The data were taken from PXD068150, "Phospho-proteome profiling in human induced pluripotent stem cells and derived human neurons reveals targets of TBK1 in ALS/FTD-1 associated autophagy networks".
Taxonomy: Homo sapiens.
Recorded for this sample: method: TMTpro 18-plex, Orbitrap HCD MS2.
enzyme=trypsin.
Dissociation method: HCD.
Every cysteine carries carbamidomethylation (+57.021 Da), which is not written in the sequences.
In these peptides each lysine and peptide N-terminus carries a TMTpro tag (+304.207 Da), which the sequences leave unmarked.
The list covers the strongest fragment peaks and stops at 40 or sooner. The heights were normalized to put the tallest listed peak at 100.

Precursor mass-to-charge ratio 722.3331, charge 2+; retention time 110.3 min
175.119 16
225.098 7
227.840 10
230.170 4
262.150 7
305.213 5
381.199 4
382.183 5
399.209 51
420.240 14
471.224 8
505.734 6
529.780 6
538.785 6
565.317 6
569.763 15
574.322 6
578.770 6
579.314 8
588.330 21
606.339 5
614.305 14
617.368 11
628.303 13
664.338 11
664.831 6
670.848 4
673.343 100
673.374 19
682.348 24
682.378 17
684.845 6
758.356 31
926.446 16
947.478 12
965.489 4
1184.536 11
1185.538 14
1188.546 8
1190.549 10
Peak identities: 175.12 is y1; 225.10 is int. HS; 262.15 is y2; 305.21 is cleaved tag; 381.20 is y3-H2O; 382.18 is y3-NH3; 399.21 is y3; 420.24 is b1; 588.33 is b3-H3PO4; 673.34 is parent-H3PO4++; 758.36 is y6; 926.45 is y8-H3PO4; 947.48 is b6-H3PO4
Top candidate: DVS(ph)PFDHSR
Posterior probability: 0.99
Monoisotopic mass: 1442.6516 Da; Precursor mass error: +0.0 ppm; Intensity explained: 53%; Bonds covered: 5 of 8; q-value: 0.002; Source protein: Tyrosine-protein phosphatase non-receptor type 1 (PTPN1, P18031); Residues: 48-56; Organism: Homo sapiens; Neutral mass: 1442.652 Da; Stretches of unproven order: V2-S3, P4-D6